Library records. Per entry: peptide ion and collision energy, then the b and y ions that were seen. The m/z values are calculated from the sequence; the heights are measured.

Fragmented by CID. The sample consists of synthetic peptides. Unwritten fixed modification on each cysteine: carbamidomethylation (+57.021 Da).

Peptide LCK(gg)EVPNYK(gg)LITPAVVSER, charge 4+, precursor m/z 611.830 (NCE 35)
245.63 0.040 <y4++>
274.12 0.020 <b2>
295.17 0.050 <y5++>
304.16 0.030 <y2>
372.69 0.040 <b5++>
379.21 1.000 <y7++>
391.19 0.320 <y3>
421.22 0.030 <b6++>
429.74 0.130 <y8++>
442.93 0.020 <y11+++>
454.23 0.010 <b9+++>
478.24 0.030 <b7++>
490.26 0.470 <y4>
491.92 0.020 <b10+++>
497.28 0.010 <y12+++>
516.26 0.020 <b3>
529.62 0.050 <b11+++>
542.82 0.020 <y10++>
559.77 0.040 <b8++>
563.30 0.310 <b12+++>
567.65 0.060 <y14+++>
589.33 0.330 <y5>
595.65 0.080 <b13+++>
600.67 0.060 <y15+++>
619.33 0.060 <b14+++>
643.69 0.060 <y16+++>
645.30 0.030 <b4>
652.35 0.390 <b15+++>
660.37 0.100 <y6>
663.89 0.060 <y11++>
680.84 0.040 <b9++>
685.37 0.160 <b16+++>
714.39 0.050 <b17+++>
724.40 0.050 <y17+++>
737.38 0.060 <b10++>
744.37 0.330 <b5>
745.42 0.180 <y12++>
757.42 0.360 <y7>
777.74 0.020 <y18+++>
793.92 0.150 <b11++>
802.44 0.040 <y13++>
844.45 0.380 <b12++>
850.97 0.080 <y14++>
858.47 0.050 <y8>
928.49 0.240 <b14++>
955.47 0.010 <b7>
978.02 0.230 <b15++>
1027.56 0.010 <b16++>
1118.53 0.010 <b8>

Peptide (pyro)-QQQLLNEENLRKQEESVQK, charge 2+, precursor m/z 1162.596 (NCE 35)
368.16 0.570 <b3>
374.24 0.030 <y3>
461.27 0.200 <y4>
481.24 0.480 <b4>
566.31 0.020 <y9++>
590.31 0.160 <y5>
594.32 0.230 <b5>
675.34 0.020 <b11++>
679.87 0.040 <y11++>
708.37 0.030 <b6>
719.36 0.140 <y6>
739.39 0.020 <b12++>
744.39 0.060 <y12++>
803.42 0.050 <b13++>
808.92 0.060 <y13++>
837.41 0.310 <b7>
847.42 0.120 <y7>
865.94 0.170 <y14++>
867.94 0.070 <b14++>
922.48 0.200 <y15++>
932.46 0.150 <b15++>
966.45 0.060 <b8>
975.51 0.240 <y8>
979.02 0.180 <y16++>
1025.51 0.260 <b17++>
1043.05 0.100 <y17++>
1080.50 0.280 <b9>
1089.54 1.000 <b18++>
1107.08 0.010 <y18++>
1131.61 0.290 <y9>
1193.58 0.210 <b10>
1244.70 0.140 <y10>
1349.68 0.460 <b11>
1358.74 0.330 <y11>
1477.78 0.420 <b12>
1487.78 0.280 <y12>
1605.83 0.260 <b13>
1616.82 0.140 <y13>
1730.87 0.230 <y14>
1734.88 0.270 <b14>
1843.95 0.070 <y15>
1863.92 0.330 <b15>
1950.95 0.050 <b16>
1957.03 0.010 <y16>

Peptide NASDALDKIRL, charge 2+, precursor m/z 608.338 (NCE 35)
273.12 0.030 <b3>
288.20 0.090 <y2>
379.25 0.020 <y6++>
388.15 0.060 <b4>
401.29 0.100 <y3>
414.77 0.080 <y7++>
459.18 0.100 <b5>
464.74 0.030 <b9++>
472.28 0.110 <y8++>
515.80 0.070 <y9++>
529.38 0.300 <y4>
542.79 1.000 <b10++>
551.32 0.510 <y10++>
572.27 0.160 <b6>
644.41 0.240 <y5>
687.29 0.080 <b7>
757.49 0.160 <y6>
815.39 0.030 <b8>
828.53 0.210 <y7>
928.47 0.070 <b9>
943.56 0.140 <y8>
1030.59 0.010 <y9>
1084.57 0.040 <b10>

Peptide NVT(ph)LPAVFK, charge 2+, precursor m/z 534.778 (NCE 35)
214.12 0.240 <b2>
281.17 0.010 <y5++>
294.18 0.160 <y2>
393.25 0.050 <y3>
395.13 0.170 <b3>
428.22 0.040 <y7++>
464.29 0.030 <y4>
477.76 0.260 <y8++>
508.22 0.110 <b4>
561.34 0.540 <y5>
674.42 0.180 <y6>
676.31 0.020 <b6>
775.38 0.030 <b7>
855.44 1.000 <y7>
922.44 0.030 <b8>
954.51 0.010 <y8>

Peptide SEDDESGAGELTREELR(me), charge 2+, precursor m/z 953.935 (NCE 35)
302.22 0.150 <y2>
431.26 0.030 <y3>
558.80 0.030 <y9++>
560.30 0.030 <y4>
594.32 0.020 <y10++>
622.83 0.070 <y11++>
666.35 0.350 <y12++>
716.40 0.010 <y5>
730.87 1.000 <y13++>
788.38 0.820 <y14++>
791.27 0.020 <b8>
817.45 0.020 <y6>
845.90 0.370 <y15++>
848.29 0.080 <b9>
859.87 0.010 <b16++>
910.42 0.050 <y16++>
930.54 0.100 <y7>
1059.58 0.010 <y8>
1116.60 0.010 <y9>
1244.66 0.010 <y11>
1347.57 0.020 <b13>
1476.61 0.070 <b14>
1605.65 0.350 <b15>
1690.79 0.020 <y15>
1718.74 0.090 <b16>

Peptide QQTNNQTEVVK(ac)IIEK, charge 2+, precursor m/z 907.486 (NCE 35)
257.12 0.020 <b2>
276.16 0.050 <y2>
358.17 0.020 <b3>
389.24 0.380 <y3>
435.79 0.020 <y7++>
472.22 0.020 <b4>
502.32 0.330 <y4>
550.83 0.020 <y9++>
586.26 0.050 <b5>
656.83 0.070 <b11++>
672.43 1.000 <y5>
713.37 0.060 <b12++>
714.32 0.040 <b6>
728.90 0.120 <y12++>
769.91 0.110 <b13++>
771.50 0.580 <y6>
779.43 0.190 <y13++>
815.36 0.020 <b7>
834.43 0.080 <b14++>
843.46 0.200 <y14++>
870.57 0.470 <y7>
944.41 0.030 <b8>
999.61 0.410 <y8>
1043.48 0.060 <b9>
1100.66 0.730 <y9>
1142.54 0.080 <b10>
1228.71 0.220 <y10>
1312.65 0.080 <b11>
1342.76 0.300 <y11>
1425.73 0.140 <b12>
1456.80 0.080 <y12>
1538.82 0.060 <b13>
1557.85 0.280 <y13>
1667.86 0.030 <b14>

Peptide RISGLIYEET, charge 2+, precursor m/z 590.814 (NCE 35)
249.11 0.067 <y2>
357.22 0.044 <b3>
378.15 0.067 <y3>
466.76 0.178 <b8++>
527.33 0.156 <b5>
531.28 1.000 <b9++>
541.21 0.378 <y4>
640.41 0.578 <b6>
654.30 0.089 <y5>
803.48 0.267 <b7>
932.52 0.311 <b8>
1061.56 0.178 <b9>

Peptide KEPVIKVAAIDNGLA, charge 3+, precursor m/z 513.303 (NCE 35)
433.28 0.023 <b8++>
468.80 0.093 <b9++>
486.28 0.012 <y10++>
489.23 0.070 <y5>
525.34 0.093 <b10++>
567.35 0.035 <b5>
582.85 0.012 <b11++>
639.87 0.035 <b12++>
640.88 0.023 <y13++>
668.39 0.558 <b13++>
724.93 1.000 <b14++>

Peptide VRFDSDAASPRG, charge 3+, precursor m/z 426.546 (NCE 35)
165.10 0.021 <y3++>
208.62 0.104 <y4++>
244.13 0.146 <y5++>
256.18 0.021 <b2>
279.65 0.062 <y6++>
303.16 0.021 <b5++>
329.19 0.490 <y3>
337.17 0.042 <y7++>
360.67 0.250 <b6++>
380.68 0.042 <y8++>
396.19 1.000 <b7++>
403.25 0.031 <b3>
416.23 0.833 <y4>
431.71 0.062 <b8++>
475.22 0.448 <b9++>
487.26 0.500 <y5>
511.73 0.021 <y10++>
518.27 0.156 <b4>
523.75 0.010 <b10++>
558.30 0.062 <y6>
589.78 0.031 <y11++>
601.80 0.042 <b11++>
605.30 0.062 <b5>
720.33 0.260 <b6>
791.37 0.167 <b7>
862.41 0.042 <b8>